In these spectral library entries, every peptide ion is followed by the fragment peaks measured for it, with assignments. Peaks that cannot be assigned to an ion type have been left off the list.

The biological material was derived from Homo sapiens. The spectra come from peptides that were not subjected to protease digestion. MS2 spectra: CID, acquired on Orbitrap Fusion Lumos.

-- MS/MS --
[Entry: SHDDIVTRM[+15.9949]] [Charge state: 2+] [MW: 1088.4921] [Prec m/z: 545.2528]
225.098;59 b2
423.202;29 y3
455.153;10 b4
462.729;35 b8++
501.736;38 y8++
513.253;46 parent-CH4SO++
522.273;37 y4
568.233;31 b5
635.354;11 y5
667.298;15 b6
750.381;44 y6
801.407;13 y7-CH4SO
865.407;100 y7
Estimated probability: 99%

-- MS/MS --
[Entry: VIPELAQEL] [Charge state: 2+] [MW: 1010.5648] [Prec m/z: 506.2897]
185.165;5 a2
243.135;14 y2-H2O
261.146;7 y2
372.177;6 y3-NH3
389.204;67 y3
460.242;26 y4
552.344;26 b5
573.325;15 y5
623.379;100 b6
751.435;22 b7
799.421;31 y7
880.482;24 b8
Estimated probability: 99%

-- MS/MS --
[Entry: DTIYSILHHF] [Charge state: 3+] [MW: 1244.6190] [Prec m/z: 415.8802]
189.087;13 a2
217.082;15 b2
312.156;16 b3-H2O
377.207;5 y6++
440.205;4 y3
458.738;100 y7++
515.281;94 y8++
553.289;4 y4
675.337;3 b6-H2O
Estimated probability: 99%